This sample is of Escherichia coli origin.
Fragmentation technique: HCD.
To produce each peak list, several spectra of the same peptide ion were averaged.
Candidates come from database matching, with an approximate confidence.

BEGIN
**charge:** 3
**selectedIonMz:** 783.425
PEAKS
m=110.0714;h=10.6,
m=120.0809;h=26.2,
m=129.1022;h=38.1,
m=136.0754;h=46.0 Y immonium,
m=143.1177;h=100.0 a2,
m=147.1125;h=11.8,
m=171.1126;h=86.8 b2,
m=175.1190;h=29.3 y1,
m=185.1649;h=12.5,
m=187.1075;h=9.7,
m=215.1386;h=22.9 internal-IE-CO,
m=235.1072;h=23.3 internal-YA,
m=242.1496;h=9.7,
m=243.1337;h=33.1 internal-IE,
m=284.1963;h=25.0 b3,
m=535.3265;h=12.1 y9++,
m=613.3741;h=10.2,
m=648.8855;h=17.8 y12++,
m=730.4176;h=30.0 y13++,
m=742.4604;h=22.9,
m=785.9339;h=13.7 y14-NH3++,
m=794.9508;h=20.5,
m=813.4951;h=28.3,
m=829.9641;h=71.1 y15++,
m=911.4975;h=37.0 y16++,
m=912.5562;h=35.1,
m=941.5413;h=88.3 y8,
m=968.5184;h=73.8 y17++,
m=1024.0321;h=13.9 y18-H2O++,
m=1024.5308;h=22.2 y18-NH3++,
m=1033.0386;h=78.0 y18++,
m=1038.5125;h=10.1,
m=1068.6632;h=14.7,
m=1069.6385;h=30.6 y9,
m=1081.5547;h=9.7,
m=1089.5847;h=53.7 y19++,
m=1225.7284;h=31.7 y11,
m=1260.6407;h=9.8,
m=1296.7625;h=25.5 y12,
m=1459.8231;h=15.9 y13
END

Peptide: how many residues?
21 amino acid residues.

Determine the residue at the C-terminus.
That is arginine (R).

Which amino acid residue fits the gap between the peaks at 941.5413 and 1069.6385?
The separation is 128.0972, consistent with lysine (K) at residue mass 128.0950.

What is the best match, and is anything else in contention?
AVIENYAQYAGVKPEQVLVS(me)R - 99%